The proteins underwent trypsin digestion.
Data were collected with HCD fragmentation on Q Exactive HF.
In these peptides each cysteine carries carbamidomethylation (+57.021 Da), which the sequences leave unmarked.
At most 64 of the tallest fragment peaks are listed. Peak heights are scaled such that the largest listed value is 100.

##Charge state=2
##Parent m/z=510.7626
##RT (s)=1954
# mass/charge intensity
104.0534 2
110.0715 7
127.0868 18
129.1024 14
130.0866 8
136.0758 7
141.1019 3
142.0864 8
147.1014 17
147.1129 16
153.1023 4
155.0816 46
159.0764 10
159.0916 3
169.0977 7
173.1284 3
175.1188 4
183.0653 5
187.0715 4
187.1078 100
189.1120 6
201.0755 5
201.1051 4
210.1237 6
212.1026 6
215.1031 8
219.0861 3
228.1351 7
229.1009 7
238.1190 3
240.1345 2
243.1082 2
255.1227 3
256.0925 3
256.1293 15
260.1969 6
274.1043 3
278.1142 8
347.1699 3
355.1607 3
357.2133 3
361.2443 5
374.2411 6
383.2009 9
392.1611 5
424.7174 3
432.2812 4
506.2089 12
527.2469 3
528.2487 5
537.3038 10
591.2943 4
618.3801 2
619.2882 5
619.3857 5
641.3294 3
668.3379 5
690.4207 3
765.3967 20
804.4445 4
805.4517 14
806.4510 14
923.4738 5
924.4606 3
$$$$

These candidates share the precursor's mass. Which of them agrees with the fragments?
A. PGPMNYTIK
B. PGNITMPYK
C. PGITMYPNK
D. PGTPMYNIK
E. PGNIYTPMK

The peptide is PGTPMYNIK (D). Matched b and y ions stand at 5 for A, 3 for B, 3 for C, 10 for D and 3 for E.

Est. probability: 99%
Assigned peaks: 147.1129 y1, 260.1969 y2, 374.2411 y3, 537.3038 y4, 668.3379 y5, 765.3967 y6, 383.2009 y6++, 923.4738 y8, 155.0816 b2, 256.1293 b3, 129.1024 y1-H2O, 130.0866 y1-NH3, 357.2133 y3-NH3, 424.7174 y7-H2O++, 238.1190 b3-H2O, 127.0868 a2, 228.1351 a3, 392.1611 PMY internal, 506.2089 PMYN internal, 619.2882 PMYNI internal, 104.0534 imm(M), 136.0758 imm(Y)